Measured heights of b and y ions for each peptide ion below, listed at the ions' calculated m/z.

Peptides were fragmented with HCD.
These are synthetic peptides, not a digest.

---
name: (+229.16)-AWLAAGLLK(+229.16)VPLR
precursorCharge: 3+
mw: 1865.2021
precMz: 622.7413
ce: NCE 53
mz_values: [175.1190, 288.2030, 301.2073, 385.2558, 477.8367, 484.3242, 487.2866, 598.4080, 600.3707, 671.4078, 691.9498, 742.4449, 799.4664, 841.5821, 912.5505, 954.6661, 1025.6345, 1124.7717, 1195.8088, 1266.8459, 1379.9299]
intensity_values: [70, 4, 100, 34, 1, 12, 69, 2, 45, 34, 2, 13, 23, 3, 6, 2, 2, 3, 3, 4, 2]
label: ["y1", "y2", "b1", "y3", "y6^2", "y4", "b2", "y9^2", "b3", "b4", "b9^2", "b5", "b6", "y5", "b7", "y6", "b8", "y8", "y9", "y10", "y11"]

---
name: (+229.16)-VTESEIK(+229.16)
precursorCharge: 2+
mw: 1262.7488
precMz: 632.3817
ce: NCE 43
mz_values: [329.2386, 376.2757, 430.2863, 489.3598, 559.3289, 646.3609, 705.4344, 775.4035, 834.4770, 888.4876, 935.5247]
intensity_values: [75, 100, 28, 57, 45, 32, 44, 72, 15, 20, 44]
label: ["b1", "y1", "b2", "y2", "b3", "b4", "y4", "b5", "y5", "b6", "y6"]

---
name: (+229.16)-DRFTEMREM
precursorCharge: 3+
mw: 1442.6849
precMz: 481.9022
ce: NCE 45
mz_values: [150.0583, 251.1528, 279.1009, 324.6870, 345.1971, 375.2108, 435.2020, 439.7321, 501.2982, 505.2523, 550.2548, 566.2425, 695.2851, 796.3328, 878.4570, 943.4012, 1009.4974]
intensity_values: [33, 44, 3, 3, 100, 14, 59, 79, 3, 15, 8, 50, 21, 18, 8, 10, 3]
label: ["y1", "b2^2", "y2", "b3^2", "b1", "b4^2", "y3", "b5^2", "b2", "b6^2", "y8^2", "y4", "y5", "y6", "b5", "y7", "b6"]

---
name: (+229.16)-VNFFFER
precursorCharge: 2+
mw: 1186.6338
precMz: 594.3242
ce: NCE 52
mz_values: [175.1190, 304.1616, 329.2386, 443.2816, 451.2299, 590.3500, 598.2984, 737.4184, 745.3668, 859.4097]
intensity_values: [76, 7, 35, 100, 5, 33, 4, 5, 2, 2]
label: ["y1", "y2", "b1", "b2", "y3", "b3", "y4", "b4", "y5", "y6"]

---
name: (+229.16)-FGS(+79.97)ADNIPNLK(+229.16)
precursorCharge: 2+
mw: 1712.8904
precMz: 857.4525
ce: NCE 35
mz_values: [376.2757, 377.2386, 434.2601, 489.3598, 603.4027, 700.4555, 787.3225, 813.5396, 901.3654, 927.5825, 1014.4495, 1042.6094, 1113.6465]
intensity_values: [46, 17, 13, 15, 3, 100, 5, 7, 4, 16, 5, 5, 5]
label: ["y1", "b1", "b2", "y2", "y3", "y4", "b5", "y5", "b6", "y6", "b7", "y7", "y8"]

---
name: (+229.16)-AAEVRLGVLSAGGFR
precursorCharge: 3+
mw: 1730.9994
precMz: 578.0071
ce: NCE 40
mz_values: [175.1190, 301.2073, 322.1874, 372.2444, 378.7319, 436.2303, 463.7847, 501.2870, 507.2674, 513.3189, 566.8329, 569.8609, 594.2994, 600.3555, 613.3770, 616.3671, 648.8955, 677.4062, 680.8884, 705.9169, 707.3835, 716.4070, 756.4565, 779.4512, 806.4519, 863.4734, 869.5406, 976.5574, 1025.6305]
intensity_values: [74, 21, 4, 31, 25, 20, 7, 100, 24, 24, 6, 13, 65, 25, 26, 94, 13, 34, 4, 46, 58, 10, 4, 22, 14, 62, 2, 49, 2]
label: ["y1", "b1", "y2", "b2", "b5^2", "y4", "b7^2", "b3", "y5", "b8^2", "y11^2", "b9^2", "y6", "b4", "b10^2", "y12^2", "b11^2", "b12^2", "y13^2", "b13^2", "y7", "y14^2", "b5", "b14^2", "y8", "y9", "b6", "y10", "b8"]

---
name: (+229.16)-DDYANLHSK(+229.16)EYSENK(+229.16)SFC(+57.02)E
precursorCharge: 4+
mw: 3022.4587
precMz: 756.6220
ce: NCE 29
mz_values: [148.0604, 308.0911, 345.1971, 455.1595, 460.2241, 501.6050, 507.2498, 529.7589, 542.1915, 544.6191, 573.2749, 598.9736, 623.2874, 627.9843, 670.9985, 694.3245, 701.6788, 709.0128, 739.3735, 751.9038, 777.3878, 808.3675, 816.4251, 828.0988, 855.4213, 857.1094, 899.4494, 906.1323, 921.4515, 939.9691, 941.4728, 959.4758, 983.4850, 1005.9941, 1013.4924, 1052.0145, 1108.5565, 1142.5349, 1229.5670, 1392.6302]
intensity_values: [14, 78, 11, 8, 46, 27, 8, 38, 3, 62, 22, 49, 35, 19, 27, 41, 35, 14, 11, 5, 3, 100, 11, 30, 8, 27, 11, 27, 59, 16, 5, 5, 70, 5, 16, 32, 3, 5, 11, 5]
label: ["y1", "y2", "b1", "y3", "b2", "b9^3", "y6^2", "b7^2", "y4", "b10^3", "b8^2", "b11^3", "b3", "b12^3", "b13^3", "b4", "y13^3", "b14^3", "y14^3", "b9^2", "y15^3", "b5", "b10^2", "b15^3", "y17^3", "b16^3", "y5", "b17^3", "b6", "y11^2", "b12^2", "b18^3", "y12^2", "b13^2", "y6", "y13^2", "y14^2", "y7", "y8", "y9"]

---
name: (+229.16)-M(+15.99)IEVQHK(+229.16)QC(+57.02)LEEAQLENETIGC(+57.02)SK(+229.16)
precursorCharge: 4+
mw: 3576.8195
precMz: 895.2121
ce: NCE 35
mz_values: [376.2757, 463.3078, 623.3384, 624.3355, 667.3497, 670.8917, 680.3599, 691.0287, 733.7149, 771.4096, 793.4440, 814.4238, 846.4592, 852.4381, 871.4783, 894.4916, 935.9996, 1000.5209, 1023.5342, 1036.0394, 1100.0687, 1137.5771, 1156.6108, 1221.1321, 1266.6198, 1430.7203]
intensity_values: [4, 6, 6, 3, 5, 2, 26, 6, 10, 2, 8, 2, 1, 2, 2, 100, 2, 4, 2, 4, 6, 2, 2, 2, 1, 3]
label: ["y1", "y2", "y3", "b11^3", "b12^3", "b7^2", "y4", "b13^3", "b14^3", "b15^3", "y5", "b16^3", "b5", "b17^3", "b10^2", "y6", "b11^2", "b12^2", "y7", "b13^2", "b14^2", "y8", "b15^2", "b16^2", "y9", "y20^2"]

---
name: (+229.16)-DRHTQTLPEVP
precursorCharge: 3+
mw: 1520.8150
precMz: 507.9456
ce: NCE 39
mz_values: [116.0706, 215.1390, 319.6822, 345.1971, 370.2061, 434.2354, 484.7592, 501.2982, 541.3012, 589.8276, 638.3572, 654.3489, 703.8831, 739.4048, 867.4634, 968.5111, 1081.5952, 1307.6906]
intensity_values: [100, 5, 1, 23, 2, 13, 47, 3, 55, 16, 2, 48, 2, 1, 2, 3, 6, 2]
label: ["y1", "y2", "b3^2", "b1", "b4^2", "b5^2", "b6^2", "b2", "b7^2", "b8^2", "b3", "b9^2", "b10^2", "b4", "b5", "b6", "b7", "b9"]

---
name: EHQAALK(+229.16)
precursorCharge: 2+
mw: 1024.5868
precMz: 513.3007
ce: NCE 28
mz_values: [267.1088, 376.2757, 380.2499, 395.1674, 448.7794, 466.2045, 489.3598, 537.2416, 560.3969, 631.4340, 650.3256, 759.4926]
intensity_values: [100, 61, 8, 47, 25, 21, 55, 22, 61, 80, 14, 92]
label: ["b2", "y1", "y5^2", "b3", "y6^2", "b4", "y2", "b5", "y3", "y4", "b6", "y5"]

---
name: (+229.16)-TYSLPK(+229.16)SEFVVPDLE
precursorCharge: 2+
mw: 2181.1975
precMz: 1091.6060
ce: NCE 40
mz_values: [148.0604, 261.1445, 331.2179, 376.1714, 473.2242, 494.2812, 572.2926, 581.3132, 618.3737, 682.8950, 694.3973, 756.4291, 805.9633, 855.4976, 961.5374, 1148.7080, 1235.7400, 1364.7826, 1511.8510]
intensity_values: [9, 18, 37, 2, 15, 22, 2, 50, 12, 100, 34, 66, 20, 4, 1, 2, 1, 3, 1]
label: ["y1", "y2", "b1", "y3", "y4", "b2", "y5", "b3", "b7^2", "b8^2", "b4", "b9^2", "b10^2", "b11^2", "b13^2", "b6", "b7", "b8", "b9"]

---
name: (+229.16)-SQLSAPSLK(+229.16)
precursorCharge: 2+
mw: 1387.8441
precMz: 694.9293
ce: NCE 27
mz_values: [317.2022, 376.2757, 445.2608, 489.3598, 558.3448, 576.3918, 645.3769, 673.4446, 716.4140, 744.4817, 831.5137, 900.4988, 944.5978, 1013.5829, 1072.6564]
intensity_values: [23, 30, 29, 7, 44, 4, 36, 100, 77, 27, 44, 7, 15, 12, 7]
label: ["b1", "y1", "b2", "y2", "b3", "y3", "b4", "y4", "b5", "y5", "y6", "b7", "y7", "b8", "y8"]

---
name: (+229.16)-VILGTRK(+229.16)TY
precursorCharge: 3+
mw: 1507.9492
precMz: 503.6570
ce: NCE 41
mz_values: [182.0812, 283.1288, 329.2386, 435.2921, 442.3227, 477.7821, 534.3242, 555.4067, 590.8662, 612.4282, 640.3867, 713.4759, 869.5770, 954.5570, 1067.6411, 1180.7251]
intensity_values: [14, 5, 75, 11, 100, 5, 9, 31, 21, 35, 47, 12, 12, 10, 8, 13]
label: ["y1", "y2", "b1", "b6^2", "b2", "y6^2", "y7^2", "b3", "y8^2", "b4", "y3", "b5", "b6", "y6", "y7", "y8"]

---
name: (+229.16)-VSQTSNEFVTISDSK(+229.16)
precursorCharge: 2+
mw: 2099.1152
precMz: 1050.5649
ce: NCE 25
mz_values: [329.2386, 463.3078, 665.3668, 879.4985, 975.4944, 1221.6312, 1637.8220]
intensity_values: [20, 100, 40, 40, 20, 20, 40]
label: ["b1", "y2", "y4", "y6", "b7", "b9", "b13"]